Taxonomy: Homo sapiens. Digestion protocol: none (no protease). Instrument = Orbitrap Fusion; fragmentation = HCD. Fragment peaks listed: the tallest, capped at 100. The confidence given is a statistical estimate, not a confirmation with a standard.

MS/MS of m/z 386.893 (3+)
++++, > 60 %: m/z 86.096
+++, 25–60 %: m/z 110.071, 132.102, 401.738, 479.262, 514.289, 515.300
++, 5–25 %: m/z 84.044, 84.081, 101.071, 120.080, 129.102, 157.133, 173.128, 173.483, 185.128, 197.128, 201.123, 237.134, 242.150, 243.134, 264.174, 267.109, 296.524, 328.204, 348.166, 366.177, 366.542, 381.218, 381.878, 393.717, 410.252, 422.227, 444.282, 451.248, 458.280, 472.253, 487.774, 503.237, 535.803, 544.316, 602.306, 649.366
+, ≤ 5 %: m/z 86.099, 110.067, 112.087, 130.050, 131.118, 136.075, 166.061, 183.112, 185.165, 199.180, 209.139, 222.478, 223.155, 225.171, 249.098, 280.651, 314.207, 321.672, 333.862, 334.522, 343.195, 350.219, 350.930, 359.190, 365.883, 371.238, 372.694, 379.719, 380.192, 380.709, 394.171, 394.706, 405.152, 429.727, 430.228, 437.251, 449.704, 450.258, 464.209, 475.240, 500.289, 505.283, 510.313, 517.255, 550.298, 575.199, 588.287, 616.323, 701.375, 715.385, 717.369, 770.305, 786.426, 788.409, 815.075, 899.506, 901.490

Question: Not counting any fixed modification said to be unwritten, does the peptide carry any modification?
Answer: No, none.

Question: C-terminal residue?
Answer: Leucine or isoleucine, L/I.

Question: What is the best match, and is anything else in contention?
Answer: ALVHEVHIQL - 99%

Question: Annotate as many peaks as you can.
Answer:
- 84.044: immonium E-H2O
- 86.096: immonium L/I
- 101.071: immonium Q
- 110.071: immonium H
- 132.102: y1
- 157.133: a2
- 185.128: b2
- 209.139: int VH-CO
- 237.134: int VH
- 242.150: y2-H2O
- 243.134: y2-NH3
- 249.098: int HE-H2O
- 267.109: int HE
- 348.166: int VHE-H2O
- 350.219: int LVH
- 366.177: int VHE
- 381.218: prec-NH3+++
- 393.717: b7++
- 429.727: y7-NH3++
- 450.258: b8++
- 479.262: y8-NH3++
- 487.774: y8++
- 503.237: int HEVH
- 505.283: b9-H2O++
- 514.289: b9++
- 535.803: y9-NH3++
- 544.316: y9++
- 550.298: b5
- 649.366: b6
- 786.426: b7
- 899.506: b8

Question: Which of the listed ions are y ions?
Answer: y1, y8 and y9.